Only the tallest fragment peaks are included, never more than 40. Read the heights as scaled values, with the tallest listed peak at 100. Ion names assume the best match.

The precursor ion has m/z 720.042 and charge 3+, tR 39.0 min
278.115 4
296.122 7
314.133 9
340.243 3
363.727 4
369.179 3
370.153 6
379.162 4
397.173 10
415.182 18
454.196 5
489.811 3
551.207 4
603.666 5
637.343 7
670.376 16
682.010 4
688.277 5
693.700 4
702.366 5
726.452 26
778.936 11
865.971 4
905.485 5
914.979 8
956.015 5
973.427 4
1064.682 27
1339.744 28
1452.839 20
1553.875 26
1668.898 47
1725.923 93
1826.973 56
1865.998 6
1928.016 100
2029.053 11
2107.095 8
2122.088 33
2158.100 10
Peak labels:
  726.452 y6
  363.727 y6++
  1064.682 y9 +PLK
  1339.744 y11 +C[Carbamidomethyl]D
  670.376 y11++
  1452.839 y12 +L
  1553.875 y13 +T
  1668.898 y14 +D
  1725.923 y15 +G
  1826.973 y16 +T
  1928.016 y17 +T
  2029.053 y18 +T
  905.485 y16-NH3++
  314.133 b3-H2O
  415.182 b4-H2O
  688.277 b7-H2O
  2158.100 precursor
Ranked matches:
* ETTTGDTLC[Carbamidomethyl]DPLKPVILER	0.99
Elemental formula: C92H156N24O33S | Monoisotopic mass: 2157.0987 Da | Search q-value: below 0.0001 | Source protein: Elongation factor G (fusA, Q57CQ5) | Location: 386-404 | Taxon: Brucella abortus | Measured neutral mass: 2157.104 Da

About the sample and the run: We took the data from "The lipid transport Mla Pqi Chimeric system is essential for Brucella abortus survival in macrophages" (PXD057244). The sample is from Brucella abortus. The sample: material: cell lysate; extract: Strep-tag affinity pull-down of MpcA (MagStrep XT beads). Enzymatic digestion was performed using trypsin. Note that the instrument was timsTOF Pro.